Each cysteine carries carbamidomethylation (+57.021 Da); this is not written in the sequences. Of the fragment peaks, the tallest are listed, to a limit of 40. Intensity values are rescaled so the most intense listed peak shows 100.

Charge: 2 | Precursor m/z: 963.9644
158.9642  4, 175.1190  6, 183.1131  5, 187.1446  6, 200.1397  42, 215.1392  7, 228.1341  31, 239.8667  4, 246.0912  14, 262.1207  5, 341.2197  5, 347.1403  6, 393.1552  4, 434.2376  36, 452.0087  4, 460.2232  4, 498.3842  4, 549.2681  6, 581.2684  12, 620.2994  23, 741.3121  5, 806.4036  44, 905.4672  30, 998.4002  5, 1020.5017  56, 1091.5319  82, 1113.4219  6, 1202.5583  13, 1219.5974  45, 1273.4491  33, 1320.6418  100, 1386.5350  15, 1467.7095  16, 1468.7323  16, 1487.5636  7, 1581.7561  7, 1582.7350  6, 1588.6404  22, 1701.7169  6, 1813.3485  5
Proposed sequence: LTMNFTQADVSVADTSAR [very high]
Error: -0.5 ppm
Share of listed intensity explained: 68%
Backbone bonds with an ion: 13 of 17
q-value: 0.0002
Source protein: Chromosome-associated kinesin KIF4 isoform X1 (LOC113498753, A0A7E5W251)
Residues: 1015-1032
Protein's organism: Trichoplusia ni
Observed mass: 1925.914 Da
Annotation:
175.1190	y1
187.1446	a2
215.1392	b2
246.0912	internal-MN
262.1207	internal-NF
347.1403	internal-TMN
434.2376	y4
460.2232	b4
549.2681	y5
620.2994	y6
806.4036	y8
905.4672	y9
1020.5017	y10
1091.5319	y11
1202.5583	y12-NH3
1219.5974	y12
1320.6418	y13
1467.7095	y14
1581.7561	y15

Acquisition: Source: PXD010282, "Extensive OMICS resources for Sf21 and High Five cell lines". Organisms in this study: Spodoptera frugiperda and Trichoplusia ni. Experimental condition: strain: High Five; material: cells; extract: tryptic peptides, high pH reversed-phase prefractionated; method: MaxQuant Andromeda peak list, HCD FTMS. Proteins were proteolysed with trypsin. Note that fragments of known charge are reported as if singly charged.